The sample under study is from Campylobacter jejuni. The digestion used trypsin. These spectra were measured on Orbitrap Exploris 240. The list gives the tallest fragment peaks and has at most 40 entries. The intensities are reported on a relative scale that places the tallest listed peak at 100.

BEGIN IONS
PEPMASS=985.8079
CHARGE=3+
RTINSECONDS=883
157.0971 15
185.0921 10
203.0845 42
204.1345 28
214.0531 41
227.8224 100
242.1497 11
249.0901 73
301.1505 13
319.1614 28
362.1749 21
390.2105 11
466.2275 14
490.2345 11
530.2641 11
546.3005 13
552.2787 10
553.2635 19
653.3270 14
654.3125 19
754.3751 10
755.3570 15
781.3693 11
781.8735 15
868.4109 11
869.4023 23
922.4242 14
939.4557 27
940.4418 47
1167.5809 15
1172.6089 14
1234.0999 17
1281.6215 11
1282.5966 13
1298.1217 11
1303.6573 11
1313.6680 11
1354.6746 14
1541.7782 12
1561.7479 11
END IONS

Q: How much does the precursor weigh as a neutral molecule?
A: It is 2954.402 Da, since (m/z − 1.00728) × 3 gives that value.

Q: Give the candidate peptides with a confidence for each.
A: TM[+15.9949]LQADINRLMEELDNIANTTSFNGK (confident)

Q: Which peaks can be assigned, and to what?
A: 185.0921 (b2-CH4SO+) | 204.1345 (y2+) | 242.1497 (int LQ) | 249.0901 (b2+) | 301.1505 (y3-NH3+) | 362.1749 (b3+) | 490.2345 (b4+) | 530.2641 (b9++) | 552.2787 (y5+) | 653.3270 (y6+) | 754.3751 (y7+) | 781.3693 (b13++) | 781.8735 (b13++ M+1) | 868.4109 (y8+) | 922.4242 (y9-NH3+) | 939.4557 (y9+) | 940.4418 (y17-NH3++) | 1172.6089 (b10+) | 1281.6215 (y12+) | 1303.6573 (b11+) | 1561.7479 (b13+)

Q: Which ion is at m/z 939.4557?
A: The peak at m/z 939.4557 comes from y9+, that is, the last 9 residues (ANTTSFNGK), charge 1+.